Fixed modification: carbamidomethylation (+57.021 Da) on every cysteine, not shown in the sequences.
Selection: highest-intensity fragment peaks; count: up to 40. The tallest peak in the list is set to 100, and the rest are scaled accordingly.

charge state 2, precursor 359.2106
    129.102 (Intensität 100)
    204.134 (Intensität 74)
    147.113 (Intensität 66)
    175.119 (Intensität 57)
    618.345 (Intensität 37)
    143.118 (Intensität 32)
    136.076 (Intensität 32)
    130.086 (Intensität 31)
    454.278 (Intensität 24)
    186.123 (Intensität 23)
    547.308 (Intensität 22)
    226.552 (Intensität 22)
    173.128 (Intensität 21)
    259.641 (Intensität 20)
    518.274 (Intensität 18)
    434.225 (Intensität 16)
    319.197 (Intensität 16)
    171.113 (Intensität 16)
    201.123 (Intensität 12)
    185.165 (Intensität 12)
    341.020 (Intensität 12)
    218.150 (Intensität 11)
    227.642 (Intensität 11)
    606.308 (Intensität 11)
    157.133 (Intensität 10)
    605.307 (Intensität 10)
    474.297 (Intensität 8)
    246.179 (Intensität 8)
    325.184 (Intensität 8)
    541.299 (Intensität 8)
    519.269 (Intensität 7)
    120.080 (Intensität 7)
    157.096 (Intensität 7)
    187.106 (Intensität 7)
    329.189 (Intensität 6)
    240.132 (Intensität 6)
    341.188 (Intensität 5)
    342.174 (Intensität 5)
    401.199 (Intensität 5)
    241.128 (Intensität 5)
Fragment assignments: 147.113 (y1), 218.150 (y2), 319.197 (y3), 434.225 (y4), 547.308 (y5), 618.345 (y6), 171.113 (b2), 129.102 (y1-H2O), 130.086 (y1-NH3), 201.123 (y2-NH3), 143.118 (a2)
Suggested sequence: VAIDTAK (confidence 0.99)
Elemental formula: C31H56N8O11; Calculated monoisotopic mass: 716.4069 Da; Matched intensity: 45%; From protein: D-Lysine 5,6-aminomutase alpha subunit (Ferpe_0545, H9UAZ0); Residues: 426-432; Measured neutral mass: 716.407 Da

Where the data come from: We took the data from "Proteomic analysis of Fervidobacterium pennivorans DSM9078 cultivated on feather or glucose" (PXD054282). Sample organism: Fervidobacterium pennivorans DSM 9078. Sample details: strain: DSM 9078; genome: CP003260. The digesting enzyme was trypsin. Recorded on Orbitrap Exploris 480.